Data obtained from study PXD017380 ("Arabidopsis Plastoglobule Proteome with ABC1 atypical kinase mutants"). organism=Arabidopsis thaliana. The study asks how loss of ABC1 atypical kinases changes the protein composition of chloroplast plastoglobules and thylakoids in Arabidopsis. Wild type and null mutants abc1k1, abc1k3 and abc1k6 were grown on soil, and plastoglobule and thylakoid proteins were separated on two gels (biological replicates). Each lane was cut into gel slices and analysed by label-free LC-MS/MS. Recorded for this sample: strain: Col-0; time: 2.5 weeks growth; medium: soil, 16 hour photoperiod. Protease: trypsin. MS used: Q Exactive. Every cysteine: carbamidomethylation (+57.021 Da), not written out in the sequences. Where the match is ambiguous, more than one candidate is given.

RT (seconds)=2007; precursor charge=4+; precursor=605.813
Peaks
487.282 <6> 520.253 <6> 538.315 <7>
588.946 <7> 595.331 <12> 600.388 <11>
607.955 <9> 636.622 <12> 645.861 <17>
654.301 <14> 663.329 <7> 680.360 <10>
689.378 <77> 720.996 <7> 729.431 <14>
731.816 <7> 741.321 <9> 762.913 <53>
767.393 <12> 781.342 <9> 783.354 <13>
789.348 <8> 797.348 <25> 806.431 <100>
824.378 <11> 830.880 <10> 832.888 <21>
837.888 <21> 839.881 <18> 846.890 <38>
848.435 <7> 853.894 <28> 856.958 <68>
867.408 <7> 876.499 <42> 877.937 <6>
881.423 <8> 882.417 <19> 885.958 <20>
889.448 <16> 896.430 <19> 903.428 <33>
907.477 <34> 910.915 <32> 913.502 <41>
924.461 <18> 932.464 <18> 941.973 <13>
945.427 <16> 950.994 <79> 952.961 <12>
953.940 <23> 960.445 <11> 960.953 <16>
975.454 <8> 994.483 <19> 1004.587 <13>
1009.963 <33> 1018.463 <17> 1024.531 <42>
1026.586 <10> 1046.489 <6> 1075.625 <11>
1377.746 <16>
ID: FAGPFSTTSFSTNAKFEIRSPK (99%)
Intensity explained: 53%
Cleavages seen: 14 of 21
Stretches of unproven order: F1-P4, I18-K22
Interpreted peaks:
y5: 600.388
y6: 729.431
y7: 876.499
y8: 1004.587
y9: 1075.625
y9^2: 538.315
y10^2: 595.331
y11^2: 645.861
y12: 1377.746
y12^2: 689.378
y13^2: 762.913
y14^2: 806.431
y15^2: 856.958
y16^2: 907.477
y17^2: 950.994
y18^2: 1024.531
b5: 520.253
b9: 896.430
b17^2: 910.915
y12-18^2: 680.360
y15-17^2: 848.435
y17-18^2: 941.973
b16-17^2: 837.888